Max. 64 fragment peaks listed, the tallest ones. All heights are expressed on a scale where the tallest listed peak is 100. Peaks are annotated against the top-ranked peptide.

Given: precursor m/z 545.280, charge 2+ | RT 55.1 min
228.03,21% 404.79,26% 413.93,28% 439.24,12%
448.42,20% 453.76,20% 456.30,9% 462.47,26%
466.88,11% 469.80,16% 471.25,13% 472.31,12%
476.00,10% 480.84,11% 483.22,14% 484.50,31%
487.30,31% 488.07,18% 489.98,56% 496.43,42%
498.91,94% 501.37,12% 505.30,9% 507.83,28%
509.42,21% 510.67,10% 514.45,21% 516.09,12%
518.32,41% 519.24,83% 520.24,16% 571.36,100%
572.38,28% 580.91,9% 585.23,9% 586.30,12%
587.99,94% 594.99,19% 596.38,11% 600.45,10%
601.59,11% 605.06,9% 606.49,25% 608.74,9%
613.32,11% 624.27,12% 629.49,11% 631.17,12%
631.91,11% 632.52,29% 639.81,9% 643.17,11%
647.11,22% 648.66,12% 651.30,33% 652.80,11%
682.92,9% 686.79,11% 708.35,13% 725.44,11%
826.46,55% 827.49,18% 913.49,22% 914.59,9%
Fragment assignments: 456.30 a_4, 484.50 b_4, 519.24 y_6, 520.24 y_6 isotope, 571.36 b_5, 572.38 b_5 isotope, 708.35 b_7-NH3, 725.44 b_7, 826.46 b_8, 827.49 b_8 isotope, 913.49 b_9, 914.59 b_9 isotope
Potential peptides:
* DLRVSPGTSTG	0.99
Modifications: none
Theoretical neutral mass: 1088.5462 Da
Protein: DnaJ homolog 1, mitochondrial (mdj1, P87239)
Protein's organism: Schizosaccharomyces pombe
Order not shown by the fragments: D1-V4, P6-G7, T10-G11

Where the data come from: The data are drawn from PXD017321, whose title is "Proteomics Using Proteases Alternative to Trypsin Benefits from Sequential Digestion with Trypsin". Sample from Schizosaccharomyces pombe OY26. Sample details: strain: oy26; material: whole cell lysate; extract: in-gel digest with AspN. The proteins had been digested by Asp-N. The spectra come from LTQ Orbitrap Elite, and fragmentation was by CID. MS2 resolution: low (0.5 m/z tolerance).